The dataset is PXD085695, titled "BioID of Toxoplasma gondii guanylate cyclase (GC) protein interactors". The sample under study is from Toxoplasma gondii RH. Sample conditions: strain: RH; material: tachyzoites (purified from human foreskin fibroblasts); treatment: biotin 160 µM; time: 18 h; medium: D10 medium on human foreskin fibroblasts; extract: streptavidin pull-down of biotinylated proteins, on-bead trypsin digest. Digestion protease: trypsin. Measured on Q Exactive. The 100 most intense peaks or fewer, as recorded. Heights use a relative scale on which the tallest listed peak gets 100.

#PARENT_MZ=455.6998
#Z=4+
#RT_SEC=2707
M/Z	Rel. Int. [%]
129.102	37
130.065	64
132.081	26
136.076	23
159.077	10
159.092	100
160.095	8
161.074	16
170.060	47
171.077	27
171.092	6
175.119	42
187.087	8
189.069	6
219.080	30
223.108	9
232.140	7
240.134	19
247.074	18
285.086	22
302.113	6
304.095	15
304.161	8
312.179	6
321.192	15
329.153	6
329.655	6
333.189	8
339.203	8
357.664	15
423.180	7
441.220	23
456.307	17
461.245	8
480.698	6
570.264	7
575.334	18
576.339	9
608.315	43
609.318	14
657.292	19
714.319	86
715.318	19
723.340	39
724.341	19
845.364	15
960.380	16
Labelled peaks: 159.092 imm(W) | 160.095 imm(W) iso1 | 161.074 internal GM-CO | 175.119 y1 | 189.069 internal GM | 219.080 internal MD-CO | 240.134 b2-H2O | 247.074 internal MD | 304.095 internal GMD | 304.161 y2 | 329.153 y5++ | 339.203 b3-H2O | 357.664 y6++ | 423.180 y7++ | 441.220 y3 | 480.698 y8++ | 570.264 y4 | 657.292 y5 | 714.319 y6 | 715.318 y6 iso1 | 845.364 y7 | 960.380 y8
Best candidate: EKVEWGMDMGSEHER (99%)
Mods: none
Precursor error: +2.0 ppm
From protein: asparagine--tRNA ligase (BN1205_017780, B9Q605)
Order taken from the database: E1-M7